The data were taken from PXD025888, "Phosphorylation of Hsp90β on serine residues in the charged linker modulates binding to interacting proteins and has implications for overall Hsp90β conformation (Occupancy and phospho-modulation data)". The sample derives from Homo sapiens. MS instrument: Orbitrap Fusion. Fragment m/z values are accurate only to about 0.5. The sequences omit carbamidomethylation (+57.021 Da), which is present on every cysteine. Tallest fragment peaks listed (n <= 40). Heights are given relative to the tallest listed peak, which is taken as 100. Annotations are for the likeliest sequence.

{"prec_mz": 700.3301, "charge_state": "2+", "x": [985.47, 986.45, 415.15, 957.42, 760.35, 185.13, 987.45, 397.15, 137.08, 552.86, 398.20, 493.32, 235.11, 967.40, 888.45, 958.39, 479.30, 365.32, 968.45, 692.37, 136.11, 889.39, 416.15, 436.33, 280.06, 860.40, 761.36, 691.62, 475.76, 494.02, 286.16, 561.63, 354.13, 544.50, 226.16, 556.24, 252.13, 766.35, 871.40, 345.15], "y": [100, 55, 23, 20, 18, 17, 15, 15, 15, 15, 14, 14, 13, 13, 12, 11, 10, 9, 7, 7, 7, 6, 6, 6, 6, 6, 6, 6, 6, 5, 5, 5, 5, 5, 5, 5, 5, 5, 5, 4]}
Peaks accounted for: 985.47: y8 | 986.45: y8 isotope | 415.15: b3 | 760.35: y6 | 185.13: y1 | 397.15: b3-H2O | 552.86: y9-H2O++ | 493.32: y8++ | 967.40: y8-H2O | 888.45: y7 | 889.39: y7 isotope | 416.15: b3 isotope | 761.36: y6 isotope | 556.24: y4 | 871.40: y7-NH3
Top candidate: YNHPQGFFSHR[Label:13C(6)15N(4)]
Reliability: 99%
Mods: a heavy SILAC label on R11
Elemental formula: C58[13C]6H84N16[15N]4O16
Precursor mass error: -0.0 ppm
Bond coverage: 5 of 10
Protein match: THO complex subunit 5 (THOC5, Q13769)
Position in protein: 673-683
Observed mass: 1398.646 Da
Order not shown by the fragments: Y1-H3, G6-F7, F8-H10